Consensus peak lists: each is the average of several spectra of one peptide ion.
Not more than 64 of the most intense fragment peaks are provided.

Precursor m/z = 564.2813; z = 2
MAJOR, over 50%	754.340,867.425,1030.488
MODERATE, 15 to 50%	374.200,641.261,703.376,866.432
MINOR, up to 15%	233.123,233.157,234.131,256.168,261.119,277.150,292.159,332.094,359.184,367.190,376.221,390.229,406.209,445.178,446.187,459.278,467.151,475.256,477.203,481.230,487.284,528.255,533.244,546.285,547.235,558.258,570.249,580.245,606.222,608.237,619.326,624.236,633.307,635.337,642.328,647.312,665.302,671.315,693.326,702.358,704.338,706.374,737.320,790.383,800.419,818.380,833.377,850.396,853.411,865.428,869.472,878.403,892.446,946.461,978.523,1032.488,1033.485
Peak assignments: 367.19 = y3; 481.23 = y4; 641.26 = y5; 754.34 = y6; 867.43 = y7; 1030.49 = y8; 261.12 = b2; 374.20 = b3; 487.28 = b4; 647.31 = b5; 818.38 = b7; 292.16 = y2-H2O; 624.24 = y5-NH3; 737.32 = y6-NH3; 850.40 = y7-NH3; 233.12 = a2; 619.33 = a5; 790.38 = a7; 277.15 = int. YL; 332.09 = int. C(cam)NG; 390.23 = int. YLI; 445.18 = int. IC(cam)NG; 446.19 = int. IC(cam)NG iso1
Top candidate: PYLIC(cam)NGYK
Match probability: 99%
Monoisotopic mass: 1126.5481 Da
Order not shown by the fragments: Y8-K9

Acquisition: The sample originates from Zea mays. Tandem mass spectra were obtained by CID.